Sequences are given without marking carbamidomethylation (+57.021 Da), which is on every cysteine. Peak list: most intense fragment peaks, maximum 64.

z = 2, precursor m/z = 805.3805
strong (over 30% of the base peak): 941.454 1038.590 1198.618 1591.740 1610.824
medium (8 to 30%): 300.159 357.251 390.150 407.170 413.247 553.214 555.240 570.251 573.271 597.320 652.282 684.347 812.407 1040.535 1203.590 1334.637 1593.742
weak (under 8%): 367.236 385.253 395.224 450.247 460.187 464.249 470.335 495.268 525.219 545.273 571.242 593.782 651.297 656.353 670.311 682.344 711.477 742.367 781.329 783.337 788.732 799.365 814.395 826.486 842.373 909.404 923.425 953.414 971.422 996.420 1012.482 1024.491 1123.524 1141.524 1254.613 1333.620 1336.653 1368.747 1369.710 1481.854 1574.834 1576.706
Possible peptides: {"QFMYVEQSFFQR": "99%"}
PTMs: none | Chemical formula: C75H104N18O20S | Calculated mass: 1608.7395 Da | Cleavages seen: 8 of 11
Identified fragments: y3 = 450.25 | y4 = 597.32 | y5 = 684.35 | y6 = 812.41 | y7 = 941.45 | y8 = 1040.54 | y9 = 1203.59 | y10 = 1334.64 | b3 = 407.17 | b4 = 570.25 | y7-H2O = 923.43 | y9-NH3++ = 593.78 | b3-NH3 = 390.15 | b4-NH3 = 553.21 | b5-H2O = 651.30 | b5-NH3 = 652.28 | b6-NH3 = 781.33 | b7-NH3 = 909.40 | b8-NH3 = 996.42
Apparently also in the isolation window: ELGICPDDAAVIPIK, 2+, precursor 805.93. Ions: b3 = 300.16 | y3 = 357.25 | y4 = 470.34 | b5 = 573.27 | y7 = 711.48 | b9 = 971.42 | y10 = 1038.59 | b11 = 1141.52 | y11 = 1198.62 | b12 = 1254.61

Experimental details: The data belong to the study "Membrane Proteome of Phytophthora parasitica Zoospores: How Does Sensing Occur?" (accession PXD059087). In terms of species, the sample is from Phytophthora nicotianae. Digested with trypsin. MS used: timsTOF Pro.